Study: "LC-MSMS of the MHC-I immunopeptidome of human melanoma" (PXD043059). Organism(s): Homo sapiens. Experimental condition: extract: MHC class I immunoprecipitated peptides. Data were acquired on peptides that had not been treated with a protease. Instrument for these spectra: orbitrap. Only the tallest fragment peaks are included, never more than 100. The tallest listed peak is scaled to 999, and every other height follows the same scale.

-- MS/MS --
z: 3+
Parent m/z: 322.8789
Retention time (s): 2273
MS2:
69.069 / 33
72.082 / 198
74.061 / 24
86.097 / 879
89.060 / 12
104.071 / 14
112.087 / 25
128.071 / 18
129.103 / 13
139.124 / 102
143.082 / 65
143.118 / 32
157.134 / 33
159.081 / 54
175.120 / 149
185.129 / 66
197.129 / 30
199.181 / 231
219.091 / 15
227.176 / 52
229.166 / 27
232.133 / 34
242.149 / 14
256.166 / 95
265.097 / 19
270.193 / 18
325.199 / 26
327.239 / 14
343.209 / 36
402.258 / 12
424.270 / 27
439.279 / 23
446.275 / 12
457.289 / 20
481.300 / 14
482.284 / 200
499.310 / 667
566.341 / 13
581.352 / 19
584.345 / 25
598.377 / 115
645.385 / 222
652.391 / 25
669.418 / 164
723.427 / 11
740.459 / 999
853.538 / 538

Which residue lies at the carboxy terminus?
Residue: arginine (R).

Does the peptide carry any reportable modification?
No, none.

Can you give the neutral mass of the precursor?
Subtract 1.00728 from the m/z and multiply the result by 3: 965.615 Da.

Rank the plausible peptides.
ILAAVPARR - 0.99

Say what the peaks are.
m/z 72.082: V immonium
m/z 86.097: L/I immonium
m/z 112.087: R-NH3 immonium
m/z 143.082: internal-AA
m/z 157.134: internal-LA-CO
m/z 175.120: y1
m/z 185.129: internal-LA
m/z 197.129: internal-VP
m/z 199.181: a2
m/z 227.176: b2
m/z 242.149: internal-AAV
m/z 256.166: internal-LAA
m/z 325.199: internal-PAR
m/z 402.258: y3
m/z 424.270: internal-VPAR
m/z 481.300: y4-H2O
m/z 482.284: y4-NH3
m/z 499.310: y4
m/z 581.352: y5-NH3
m/z 598.377: y5
m/z 652.391: y6-NH3
m/z 669.418: y6
m/z 723.427: y7-NH3
m/z 740.459: y7
m/z 853.538: y8

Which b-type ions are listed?
b2.

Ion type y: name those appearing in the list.
y1, y3, y4, y5, y6, y7 and y8.

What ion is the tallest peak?
Peak m/z 740.459 -> y7: the last 7 residues (AAVPARR), charge 1+.

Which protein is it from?
Probable ATP-dependent RNA helicase DDX49 (DDX49, Q9Y6V7), residues 172 to 180.